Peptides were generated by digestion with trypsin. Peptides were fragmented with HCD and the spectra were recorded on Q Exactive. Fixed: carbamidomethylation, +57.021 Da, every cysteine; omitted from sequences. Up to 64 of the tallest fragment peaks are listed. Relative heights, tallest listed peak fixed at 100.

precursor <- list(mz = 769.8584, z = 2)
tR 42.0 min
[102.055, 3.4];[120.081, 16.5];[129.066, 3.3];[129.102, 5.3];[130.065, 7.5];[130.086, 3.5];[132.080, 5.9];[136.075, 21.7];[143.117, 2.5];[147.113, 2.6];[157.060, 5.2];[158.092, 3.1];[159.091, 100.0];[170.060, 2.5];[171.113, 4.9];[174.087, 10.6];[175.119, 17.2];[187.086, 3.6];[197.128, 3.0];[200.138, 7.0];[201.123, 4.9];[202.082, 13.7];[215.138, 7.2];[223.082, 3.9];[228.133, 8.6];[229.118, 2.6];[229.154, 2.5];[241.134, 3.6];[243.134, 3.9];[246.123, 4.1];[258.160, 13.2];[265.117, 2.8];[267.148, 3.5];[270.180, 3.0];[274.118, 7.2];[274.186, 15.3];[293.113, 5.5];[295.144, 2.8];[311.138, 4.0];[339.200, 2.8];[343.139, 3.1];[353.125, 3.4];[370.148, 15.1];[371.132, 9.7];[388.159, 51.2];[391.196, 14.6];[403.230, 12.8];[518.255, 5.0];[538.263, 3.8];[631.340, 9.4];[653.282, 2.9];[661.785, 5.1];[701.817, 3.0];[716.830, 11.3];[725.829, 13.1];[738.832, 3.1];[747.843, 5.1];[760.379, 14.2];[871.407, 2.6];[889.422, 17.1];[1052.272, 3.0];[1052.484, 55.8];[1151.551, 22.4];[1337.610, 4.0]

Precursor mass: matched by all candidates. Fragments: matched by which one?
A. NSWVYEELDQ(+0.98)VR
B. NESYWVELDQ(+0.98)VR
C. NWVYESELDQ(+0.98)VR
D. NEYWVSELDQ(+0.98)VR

Choice A (NSWVYEELDQ(+0.98)VR).

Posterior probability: 0.99
Marked peaks: 175.119 y1 +R, 274.186 y2 +V, 403.230 y3 +Q(+0.98), 518.255 y4 +D, 631.340 y5 +L, 760.379 y6 +E, 889.422 y7 +E, 1052.484 y8 +Y, 1151.551 y9 +V, 202.082 b2 +NS, 388.159 b3 +W, 158.092 y1-NH3, 871.407 y7-H2O, 370.148 b3-H2O, 371.132 b3-NH3, 174.087 a2, 201.123 internal-LD-CO, 215.138 internal-EL-CO, 229.118 internal-LD, 243.134 internal-EL, 246.123 internal-SW-CO, 265.117 internal-YE-CO, 274.118 internal-SW, 293.113 internal-YE, 102.055 Imm-E, 136.075 Imm-Y, 159.091 Imm-W